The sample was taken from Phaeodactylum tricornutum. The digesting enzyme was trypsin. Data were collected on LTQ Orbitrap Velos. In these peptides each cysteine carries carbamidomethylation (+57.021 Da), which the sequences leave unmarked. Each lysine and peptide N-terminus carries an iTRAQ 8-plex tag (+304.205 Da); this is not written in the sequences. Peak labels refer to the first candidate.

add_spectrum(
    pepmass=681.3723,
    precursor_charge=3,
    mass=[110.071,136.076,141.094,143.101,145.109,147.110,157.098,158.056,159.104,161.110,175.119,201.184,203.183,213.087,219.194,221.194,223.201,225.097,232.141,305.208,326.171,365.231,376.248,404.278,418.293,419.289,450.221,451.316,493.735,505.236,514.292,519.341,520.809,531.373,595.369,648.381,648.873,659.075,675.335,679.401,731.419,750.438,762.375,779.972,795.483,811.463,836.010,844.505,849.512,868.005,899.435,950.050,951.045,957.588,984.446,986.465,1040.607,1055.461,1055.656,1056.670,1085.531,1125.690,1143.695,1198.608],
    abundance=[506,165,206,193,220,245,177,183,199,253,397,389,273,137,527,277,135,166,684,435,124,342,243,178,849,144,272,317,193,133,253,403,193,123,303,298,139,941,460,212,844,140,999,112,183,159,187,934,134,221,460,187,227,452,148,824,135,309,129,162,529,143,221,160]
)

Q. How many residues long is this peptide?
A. The peptide has 17 residues.

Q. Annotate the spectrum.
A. y1 +R = 175.12, y2 +G = 232.14, y5 +SAD = 505.24, y7 +GL = 675.34, y8 +S = 762.38, y9 +H = 899.44, y9²⁺ = 450.22, y10 +S = 986.47, y10²⁺ = 493.74, y11 +V = 1085.53, y12 +I = 1198.61, b1 +I = 418.29, b2 +T = 519.34, b4 +PD = 731.42, b5 +I = 844.51, b6 +I = 957.59, b7 +V = 1056.67, b8 +S = 1143.70, b8-H2O = 1125.69, PD internal = 213.09, SH internal = 225.10, PDI internal = 326.17, imm(H) = 110.07

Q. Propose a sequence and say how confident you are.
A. ITPDIIVSHSGLSADGR
Reliability: near certain

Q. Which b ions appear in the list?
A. b1, b2, b4, b5, b6, b7 and b8.

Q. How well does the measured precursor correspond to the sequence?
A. The m/z should be 681.3776 in theory, so the error is -7.8 ppm.

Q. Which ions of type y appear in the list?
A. y1, y2, y5, y7, y8, y9, y10, y11 and y12.